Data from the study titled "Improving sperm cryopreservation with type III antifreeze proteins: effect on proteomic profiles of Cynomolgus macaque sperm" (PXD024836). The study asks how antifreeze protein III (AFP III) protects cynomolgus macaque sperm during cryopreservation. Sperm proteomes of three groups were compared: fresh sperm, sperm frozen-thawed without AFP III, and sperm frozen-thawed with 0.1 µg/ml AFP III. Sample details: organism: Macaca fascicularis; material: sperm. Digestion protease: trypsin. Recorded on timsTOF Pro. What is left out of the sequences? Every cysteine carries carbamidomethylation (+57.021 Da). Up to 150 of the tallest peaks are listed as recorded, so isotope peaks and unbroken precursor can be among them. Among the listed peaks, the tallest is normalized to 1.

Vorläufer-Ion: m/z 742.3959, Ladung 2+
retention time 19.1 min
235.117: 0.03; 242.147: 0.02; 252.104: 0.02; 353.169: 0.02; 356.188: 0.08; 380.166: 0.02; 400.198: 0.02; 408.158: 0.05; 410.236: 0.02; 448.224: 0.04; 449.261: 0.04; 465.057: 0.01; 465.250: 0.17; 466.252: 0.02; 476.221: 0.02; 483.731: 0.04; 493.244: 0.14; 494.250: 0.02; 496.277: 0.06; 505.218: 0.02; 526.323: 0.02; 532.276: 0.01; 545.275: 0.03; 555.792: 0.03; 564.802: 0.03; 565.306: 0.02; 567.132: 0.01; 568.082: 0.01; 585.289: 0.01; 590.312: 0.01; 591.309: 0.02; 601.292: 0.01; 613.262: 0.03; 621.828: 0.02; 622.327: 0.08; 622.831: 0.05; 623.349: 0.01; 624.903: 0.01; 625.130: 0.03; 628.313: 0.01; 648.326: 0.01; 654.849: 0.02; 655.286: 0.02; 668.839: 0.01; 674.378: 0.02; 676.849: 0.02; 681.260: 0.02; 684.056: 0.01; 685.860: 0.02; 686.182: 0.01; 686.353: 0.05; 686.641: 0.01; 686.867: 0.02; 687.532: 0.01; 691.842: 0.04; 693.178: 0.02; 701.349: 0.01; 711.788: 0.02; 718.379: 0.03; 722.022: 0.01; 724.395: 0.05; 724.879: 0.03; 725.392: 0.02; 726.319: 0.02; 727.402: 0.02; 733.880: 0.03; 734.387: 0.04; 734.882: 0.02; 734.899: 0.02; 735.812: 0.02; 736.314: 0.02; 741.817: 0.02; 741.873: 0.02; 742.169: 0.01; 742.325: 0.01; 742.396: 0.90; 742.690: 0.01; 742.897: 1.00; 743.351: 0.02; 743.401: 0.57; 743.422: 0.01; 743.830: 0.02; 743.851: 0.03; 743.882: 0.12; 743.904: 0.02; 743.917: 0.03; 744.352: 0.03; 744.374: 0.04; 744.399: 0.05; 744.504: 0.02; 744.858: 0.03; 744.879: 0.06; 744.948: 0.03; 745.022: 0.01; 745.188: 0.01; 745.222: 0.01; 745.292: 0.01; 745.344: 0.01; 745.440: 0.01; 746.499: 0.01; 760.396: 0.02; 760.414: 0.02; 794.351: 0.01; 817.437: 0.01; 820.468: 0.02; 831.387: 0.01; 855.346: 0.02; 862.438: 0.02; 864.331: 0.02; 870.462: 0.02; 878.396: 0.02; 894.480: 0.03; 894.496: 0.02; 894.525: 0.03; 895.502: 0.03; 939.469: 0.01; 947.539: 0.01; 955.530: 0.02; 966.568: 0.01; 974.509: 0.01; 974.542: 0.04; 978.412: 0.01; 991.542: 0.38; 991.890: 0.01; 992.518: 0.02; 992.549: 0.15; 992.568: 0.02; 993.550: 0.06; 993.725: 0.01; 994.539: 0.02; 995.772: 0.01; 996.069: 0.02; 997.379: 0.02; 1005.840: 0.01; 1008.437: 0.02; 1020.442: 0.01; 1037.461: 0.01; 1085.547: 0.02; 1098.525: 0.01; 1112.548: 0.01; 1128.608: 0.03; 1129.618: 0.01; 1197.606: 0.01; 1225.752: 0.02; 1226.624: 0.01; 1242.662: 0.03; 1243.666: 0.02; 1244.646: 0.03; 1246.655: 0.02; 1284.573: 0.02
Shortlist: {"IQNHPGLTSYVVR": 0.99}
PTMs: none
Molecular formula: C66H106N20O19
Theoretical neutral mass: 1482.7943 Da
Share of listed intensity explained: 63%
Cleavages seen: 7 of 12
Stretches of unproven order: G6-L7, S9-R13
Ion assignments: 242.147 b(2)+ | 356.188 b(3)+ | 380.166 internal-QNH | 410.236 y(7)-H2O++ | 465.250 a(4)+ | 466.252 a(4)+ M+1 | 476.221 b(4)-NH3+ | 493.244 b(4)+ | 494.250 b(4)+ M+1 | 496.277 y(9)++ | 555.792 y(10)-H2O++ | 564.802 y(10)++ | 565.306 y(10)++ M+1 | 590.312 b(5)+ | 621.828 y(11)++ | 623.349 y(5)+ | 676.849 y(12)-H2O++ | 685.860 y(12)++ | 724.395 y(6)+ | 725.392 y(6)+ M+1 | 733.880 p-NH3++ | 734.387 p-NH3++ M+1 | 734.882 p-NH3++ M+2 | 742.396 p++ | 742.897 p++ M+1 | 743.401 p++ M+2 | 760.414 b(7)+ | 820.468 y(7)-NH3+ | 894.496 y(8)+ | 974.542 y(9)-NH3+ | 991.542 y(9)+ | 992.549 y(9)+ M+1 | 993.550 y(9)+ M+2 | 1128.608 y(10)+ | 1129.618 y(10)+ M+1 | 1242.662 y(11)+ | 1243.666 y(11)+ M+1